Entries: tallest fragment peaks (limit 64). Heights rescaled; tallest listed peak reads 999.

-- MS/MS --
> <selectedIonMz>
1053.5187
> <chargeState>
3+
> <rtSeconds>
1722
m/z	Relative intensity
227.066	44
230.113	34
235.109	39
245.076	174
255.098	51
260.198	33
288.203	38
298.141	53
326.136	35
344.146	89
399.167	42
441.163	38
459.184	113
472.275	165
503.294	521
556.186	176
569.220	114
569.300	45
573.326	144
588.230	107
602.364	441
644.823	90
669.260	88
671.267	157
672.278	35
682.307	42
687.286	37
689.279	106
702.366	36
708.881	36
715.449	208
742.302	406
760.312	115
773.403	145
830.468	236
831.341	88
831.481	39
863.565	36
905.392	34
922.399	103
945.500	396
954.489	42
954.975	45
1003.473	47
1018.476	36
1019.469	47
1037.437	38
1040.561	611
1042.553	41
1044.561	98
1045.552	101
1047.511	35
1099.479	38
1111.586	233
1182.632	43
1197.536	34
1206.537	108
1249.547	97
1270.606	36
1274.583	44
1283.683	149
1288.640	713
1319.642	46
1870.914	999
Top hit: QVASQ[Deamidated]SSQRTGKGQPSNKEDVDDLVSQLR (40%); else QVASQSSQRTGKGQPSNKEDVDDLVSQLR as its M+1 isotope (15%); else QVASQSSQRTGKGQPSN[Deamidated]KEDVDDLVSQLR (10%); else QVASQSSQ[Deamidated]RTGKGQPSNKEDVDDLVSQLR (10%); else other (25%)
Measured neutral mass: 3157.534 Da
Matched peaks (first sequence): b18 = 1870.914 | y11 = 1288.640 | y4 = 503.294 | y5 = 602.364 | y8 = 945.500 | y7 = 830.468 | y6 = 715.449 | int. ED = 245.076 | y9 = 1044.561 | y11++ = 644.823 | int. EDV = 344.146 | b25-H2O++ = 1319.642 | int. ED-H2O = 227.066 | y2 = 288.203 | int. EDV-H2O = 326.136 | b7-NH3 = 672.278 | precursor-H2O+++ = 1047.511

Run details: Source species: Homo sapiens. Conditions of this sample: run type: fraction series; strain: Hep3B; material: cells; health: hepatocellular carcinoma; method: Q Exactive, data-dependent LC-MS/MS; fraction: fraction 22. Fragmentation by HCD.